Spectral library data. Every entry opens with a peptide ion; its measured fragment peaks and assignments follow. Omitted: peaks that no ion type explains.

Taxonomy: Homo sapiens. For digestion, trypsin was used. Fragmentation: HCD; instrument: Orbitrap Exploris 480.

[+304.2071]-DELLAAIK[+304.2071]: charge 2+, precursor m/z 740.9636
305.214 / 432 "cleaved tag"
420.240 / 358 "b(1)"
451.319 / 999 "y(1)"
521.287 / 131 "a(2)"
549.283 / 417 "b(2)"
564.403 / 465 "y(2)"
634.373 / 164 "a(3)"
635.440 / 421 "y(3)"
662.367 / 762 "b(3)"
688.467 / 61 "y(4)-H2O"
706.477 / 471 "y(4)"
731.960 / 42 "p-H2O^2"
747.455 / 105 "a(4)"
775.450 / 728 "b(4)"
818.490 / 55 "a(5)"
819.561 / 284 "y(5)"
846.487 / 852 "b(5)"
889.529 / 67 "a(6)"
917.524 / 914 "b(6)"
932.647 / 134 "y(6)"
1002.612 / 58 "a(7)"
1030.609 / 338 "b(7)"
1061.689 / 93 "y(7)"
Probability: 0.99

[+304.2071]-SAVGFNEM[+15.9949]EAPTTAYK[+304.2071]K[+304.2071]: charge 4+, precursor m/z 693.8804
120.081 / 503 "F immonium"
136.075 / 309 "Y immonium"
305.214 / 999 "cleaved tag"
392.246 / 97 "b(1)"
442.313 / 91 "y(2)^2"
451.319 / 539 "y(1)"
463.282 / 192 "b(2)"
523.845 / 146 "y(3)^2"
559.362 / 127 "y(4)^2"
562.351 / 334 "b(3)"
609.887 / 112 "y(5)^2"
619.372 / 434 "b(4)"
660.410 / 102 "y(6)^2"
708.938 / 748 "y(7)^2"
738.446 / 95 "a(5)"
744.456 / 108 "y(8)^2"
766.440 / 338 "b(5)"
808.977 / 92 "y(9)^2"
880.483 / 179 "b(6)"
1009.525 / 154 "b(7)"
Probability: 0.99